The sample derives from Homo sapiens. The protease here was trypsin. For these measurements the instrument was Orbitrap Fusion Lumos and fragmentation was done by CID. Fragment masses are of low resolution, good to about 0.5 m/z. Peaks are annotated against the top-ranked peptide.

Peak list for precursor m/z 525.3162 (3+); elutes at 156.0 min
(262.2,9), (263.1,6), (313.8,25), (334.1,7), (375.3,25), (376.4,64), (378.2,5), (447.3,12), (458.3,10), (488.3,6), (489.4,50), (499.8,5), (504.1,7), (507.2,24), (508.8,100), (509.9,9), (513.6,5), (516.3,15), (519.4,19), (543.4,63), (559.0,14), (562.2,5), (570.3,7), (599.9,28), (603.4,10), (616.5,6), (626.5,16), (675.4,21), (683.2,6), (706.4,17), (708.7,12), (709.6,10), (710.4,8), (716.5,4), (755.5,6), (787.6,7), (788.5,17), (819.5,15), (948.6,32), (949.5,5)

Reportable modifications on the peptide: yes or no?
Yes. The peptide carries the following: a TMT 6/10/11-plex tag on the N-terminus and a TMT 6/10/11-plex tag on K9.

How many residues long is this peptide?
The peptide has 9 residues.

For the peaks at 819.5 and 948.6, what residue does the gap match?
A difference of 129.1 is observed; it matches glutamate (E), residue mass 129.0.

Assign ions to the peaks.
508.8 y6 2+
376.4 y1
543.4 b7 2+
489.4 y2
948.6 b6
599.9 b8 2+
313.8 y3 2+
519.4 prec-H2O 3+
706.4 b4
626.5 y3
819.5 b5
559.0 y7 2+
458.3 b2
755.5 y4
616.5 y8 2+
949.5 b6 13C
378.2 y4 2+

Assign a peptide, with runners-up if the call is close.
[TMT6plex]-LDTFLEHIK[TMT6plex]
Estimated probability: 99%